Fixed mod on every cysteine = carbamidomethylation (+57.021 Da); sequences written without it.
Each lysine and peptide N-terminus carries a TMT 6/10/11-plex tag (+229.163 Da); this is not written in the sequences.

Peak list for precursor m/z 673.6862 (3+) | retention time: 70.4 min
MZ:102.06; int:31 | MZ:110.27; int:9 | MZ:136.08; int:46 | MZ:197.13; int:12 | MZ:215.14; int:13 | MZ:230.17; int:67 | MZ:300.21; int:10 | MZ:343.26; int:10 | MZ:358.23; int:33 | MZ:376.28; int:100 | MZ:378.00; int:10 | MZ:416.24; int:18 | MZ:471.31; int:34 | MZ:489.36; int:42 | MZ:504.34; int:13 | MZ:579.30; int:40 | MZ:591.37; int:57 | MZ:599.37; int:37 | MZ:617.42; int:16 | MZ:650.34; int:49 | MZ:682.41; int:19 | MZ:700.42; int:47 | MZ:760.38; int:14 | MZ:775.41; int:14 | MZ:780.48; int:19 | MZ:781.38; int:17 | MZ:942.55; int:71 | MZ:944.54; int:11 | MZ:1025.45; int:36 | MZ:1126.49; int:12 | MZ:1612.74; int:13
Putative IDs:
1. GEYAMEDTIYQLK	99%
Elemental formula: C85[13C]8H145N17[15N]2O28S
Precursor error: -3.4 ppm
Explained intensity: 56%
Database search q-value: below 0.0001
Measured neutral mass: 2018.037 Da
Stretches of unproven order: G1-E2, E6-D7
Fragment assignments: {"102.06": "E immonium", "136.08": "Y immonium", "197.13": "int(TI-H2O)", "215.14": "int(TI)", "230.17": "cleaved tag", "376.28": "y1+", "416.24": "b2+", "489.36": "y2+", "579.30": "b3+", "617.42": "y3+", "650.34": "b4+", "780.48": "y4+", "781.38": "b5+", "1025.45": "b7+", "1126.49": "b8+"}
Likely also present: QIQTLEIELESQK, charge 3, m/z 673.06; its peaks: b2+ 471.31, y2+ 504.34, y3+ 591.37, b3+ 599.37, b4+ 700.42, b6+ 942.55

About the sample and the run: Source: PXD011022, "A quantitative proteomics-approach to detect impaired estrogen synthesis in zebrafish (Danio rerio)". This sample is of Danio rerio origin. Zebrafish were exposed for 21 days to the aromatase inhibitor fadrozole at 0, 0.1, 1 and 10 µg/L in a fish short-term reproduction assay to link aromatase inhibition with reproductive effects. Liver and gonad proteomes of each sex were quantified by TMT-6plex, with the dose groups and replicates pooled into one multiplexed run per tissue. Sample details: material: testis; time: 21 days exposure. The enzyme used for digestion was trypsin. Measurements were performed with Q Exactive as the instrument.